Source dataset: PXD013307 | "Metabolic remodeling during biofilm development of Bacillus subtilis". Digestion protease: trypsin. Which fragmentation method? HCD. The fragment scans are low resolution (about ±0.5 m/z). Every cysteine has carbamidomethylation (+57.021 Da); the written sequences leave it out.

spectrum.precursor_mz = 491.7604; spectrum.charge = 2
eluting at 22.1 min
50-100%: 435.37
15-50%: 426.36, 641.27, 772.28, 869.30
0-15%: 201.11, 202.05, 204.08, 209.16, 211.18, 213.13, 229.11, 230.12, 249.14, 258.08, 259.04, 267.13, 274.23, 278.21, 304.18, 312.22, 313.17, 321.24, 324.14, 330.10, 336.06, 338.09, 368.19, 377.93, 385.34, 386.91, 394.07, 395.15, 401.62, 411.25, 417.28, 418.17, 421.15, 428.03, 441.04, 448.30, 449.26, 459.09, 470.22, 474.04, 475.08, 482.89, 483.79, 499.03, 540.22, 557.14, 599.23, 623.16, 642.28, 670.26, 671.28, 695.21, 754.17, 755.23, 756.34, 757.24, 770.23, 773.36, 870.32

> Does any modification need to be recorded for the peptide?
No, nothing to report.

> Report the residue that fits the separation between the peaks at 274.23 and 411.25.
Gap of 137.02 observed, consistent with residue mass 137.06 for histidine (H).

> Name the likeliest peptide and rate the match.
LPMTEHVR (0.99)

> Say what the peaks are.
b2 211.18, y2 274.23, b3-18 324.14, y6(2+) 386.91, y3-17 394.07, y3 411.25, y7-18(2+) 426.36, y7(2+) 435.37, prec-18(2+) 482.89, y4 540.22, y5 641.27, y5 M+1 642.28, y6-17 755.23, y6-17 M+1 756.34, y6 772.28, y6 M+1 773.36, y7 869.30, y7 M+1 870.32

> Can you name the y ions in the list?
y2, y3, y4, y5, y6 and y7.

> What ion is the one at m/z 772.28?
m/z 772.28, ion y6, the last 6 residues (MTEHVR), charge 1+.

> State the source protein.
Putative tRNA (cytidine(34)-2'-O)-methyltransferase (cspR, O31590), residues 128 to 135.

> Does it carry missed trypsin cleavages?
There are none.